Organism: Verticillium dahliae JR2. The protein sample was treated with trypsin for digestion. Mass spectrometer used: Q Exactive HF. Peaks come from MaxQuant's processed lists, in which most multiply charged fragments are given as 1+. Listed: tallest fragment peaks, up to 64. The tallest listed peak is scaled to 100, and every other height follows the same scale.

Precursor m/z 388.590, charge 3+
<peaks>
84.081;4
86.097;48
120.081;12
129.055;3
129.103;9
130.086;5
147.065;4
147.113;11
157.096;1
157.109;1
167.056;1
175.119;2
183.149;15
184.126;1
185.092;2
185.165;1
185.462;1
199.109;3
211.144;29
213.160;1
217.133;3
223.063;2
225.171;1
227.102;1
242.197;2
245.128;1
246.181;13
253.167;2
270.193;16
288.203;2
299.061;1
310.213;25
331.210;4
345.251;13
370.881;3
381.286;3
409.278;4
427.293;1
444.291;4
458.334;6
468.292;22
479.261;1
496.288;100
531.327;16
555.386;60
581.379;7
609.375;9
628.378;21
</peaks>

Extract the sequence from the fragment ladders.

At charge 3+, a precursor m/z of 388.590 gives a neutral mass of 1162.748 Da.

y series, read from the C-terminus, beginning at water plus a proton (19.018):
y1 147.113: +128.095 = K
y2 246.181: +99.068 = V
y3 345.251: +99.070 = V
y4 458.334: +113.083 = L/I
y5 555.386: +97.052 = P
Gap from the last y ion to MH+: 608.37 = unidentified residues

Take a proton (1.007) as the start and read the b series from the N-terminus:
b2 270.193: +269.186 = a gap consistent with L/I + R
b4 496.288: +226.095 = a gap consistent with E + P
b5 609.375: +113.087 = L/I

Partial sequence: [269.186 Da][226.095 Da]LPLVVK. L is written for L/I.

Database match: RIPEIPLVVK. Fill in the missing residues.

RI accounts for the 269.186 gap (calc. 269.185).
PE accounts for the 226.095 gap (calc. 226.095).
Peptide mass: 1162.744 Da (calculated).

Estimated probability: 0.99
Fragment ions:
| m/z | ion |
|---|---|
| 147.113 | y_1 |
| 246.181 | y_2 |
| 345.251 | y_3 |
| 458.334 | y_4 |
| 555.386 | y_5 |
| 270.193 | b_2 |
| 184.126 | b_3^2 |
| 496.288 | b_4 |
| 609.375 | b_5 |
| 129.103 | y_1-18 |
| 130.086 | y_1-17 |
| 253.167 | b_2-17 |
| 175.119 | b_3-18^2 |
| 479.261 | b_4-17 |
| 242.197 | a_2 |
| 468.292 | a_4 |
| 581.379 | a_5 |
| 183.149 | internal IP-28 |
| 185.165 | internal LV-28 |
| 199.109 | internal PE-28 |
| 211.144 | internal IP |
| 213.160 | internal LV |
| 227.102 | internal PE |
| 310.213 | internal PLV |
| 409.278 | internal PLVV |
| 84.081 | immonium K-17 |
| 86.097 | immonium L/I |